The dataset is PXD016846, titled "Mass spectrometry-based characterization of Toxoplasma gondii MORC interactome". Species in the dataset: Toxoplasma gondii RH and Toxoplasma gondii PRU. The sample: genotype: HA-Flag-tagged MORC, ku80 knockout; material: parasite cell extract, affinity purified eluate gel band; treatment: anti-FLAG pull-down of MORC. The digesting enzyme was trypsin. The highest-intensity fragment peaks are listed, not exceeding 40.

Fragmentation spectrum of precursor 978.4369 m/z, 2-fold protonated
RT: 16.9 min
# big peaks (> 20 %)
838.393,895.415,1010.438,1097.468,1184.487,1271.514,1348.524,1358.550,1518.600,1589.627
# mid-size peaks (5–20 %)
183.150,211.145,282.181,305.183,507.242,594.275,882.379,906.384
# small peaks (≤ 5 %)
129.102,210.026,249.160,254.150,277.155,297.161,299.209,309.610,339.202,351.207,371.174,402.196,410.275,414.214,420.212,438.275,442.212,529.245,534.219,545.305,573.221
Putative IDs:
  GVPLAC(cam)SSSSDGPFSSDTGK, confident, 99%
Elemental formula: C80H126N22O33S; Share of listed intensity explained: 89%; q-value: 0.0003; From protein: NAD(+) synthase (glutamine-hydrolyzing) (BN1205_017020, B9Q5R8); Taxon: Toxoplasma gondii; Precursor neutral mass: 1954.859 Da
Matched peaks:
305.183  y3
420.212  y4
507.242  y5
594.275  y6
838.393  y8
895.415  y9
1010.438  y10
1097.468  y11
1184.487  y12
1271.514  y13
1358.550  y14
1518.600  y15
1589.627  y16
254.150  b3
438.275  b5
402.196  y4-H2O
129.102  a2
410.275  a5
183.150  internal PL-CO
211.145  internal PL
282.181  internal PLA
442.212  internal PLAC(cam)
529.245  internal PLAC(cam)S
534.219  internal PFSSD